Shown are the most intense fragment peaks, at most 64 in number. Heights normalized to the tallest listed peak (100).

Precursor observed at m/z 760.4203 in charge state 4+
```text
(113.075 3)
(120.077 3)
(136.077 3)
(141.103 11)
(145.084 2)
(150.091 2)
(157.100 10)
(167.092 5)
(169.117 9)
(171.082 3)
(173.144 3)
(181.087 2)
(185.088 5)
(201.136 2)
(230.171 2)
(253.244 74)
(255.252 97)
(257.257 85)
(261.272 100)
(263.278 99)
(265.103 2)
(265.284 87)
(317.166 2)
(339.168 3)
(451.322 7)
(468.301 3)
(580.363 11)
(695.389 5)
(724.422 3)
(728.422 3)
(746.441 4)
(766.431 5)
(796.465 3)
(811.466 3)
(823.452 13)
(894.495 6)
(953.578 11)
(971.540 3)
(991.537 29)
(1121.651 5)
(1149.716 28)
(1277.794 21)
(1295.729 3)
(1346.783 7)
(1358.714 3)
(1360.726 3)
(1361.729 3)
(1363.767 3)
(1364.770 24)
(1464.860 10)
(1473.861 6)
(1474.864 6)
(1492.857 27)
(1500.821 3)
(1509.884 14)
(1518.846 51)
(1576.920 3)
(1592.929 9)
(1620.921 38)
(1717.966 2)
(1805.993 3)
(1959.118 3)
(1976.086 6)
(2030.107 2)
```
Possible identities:
1) [+304.2071]-DK[+304.2071]TPVQSQQPSATAPAGADEK[+304.2071] [99%]
PTMs: a TMTpro tag on the N-terminus, a TMTpro tag on K2 and a TMTpro tag on K21
Molecular formula: C112[13C]21H219N29[15N]6O44
Theoretical neutral mass: 3037.6502 Da
Error: +0.6 ppm
Bonds covered: 13 of 20
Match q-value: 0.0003
Precursor neutral mass: 3037.652 Da
Assignments:
m/z 451.322: y1
m/z 468.301: b3-H2O^2
m/z 580.363: y2
m/z 695.389: y3
m/z 766.431: y4
m/z 823.452: y5
m/z 894.495: y6
m/z 953.578: b3
m/z 991.537: y7
m/z 1149.716: b5
m/z 1277.794: b6
m/z 1346.783: b7-H2O
m/z 1464.860: a8
m/z 1474.864: b8-H2O
m/z 1492.857: b8
m/z 1592.929: a9
m/z 1620.921: b9
m/z 1717.966: b10
m/z 1959.118: b13-H2O
m/z 2030.107: b14-H2O

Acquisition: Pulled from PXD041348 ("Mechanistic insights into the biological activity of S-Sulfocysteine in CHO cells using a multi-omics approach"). The sample material stems from Cricetulus griseus. Sample conditions: run type: fraction series; strain: CHO-K1 GS; material: cells; extract: tryptic peptides, high pH reversed-phase fraction; fraction: fraction 2. Proteins were subjected to digestion with trypsin. The measurements were made on timsTOF Pro.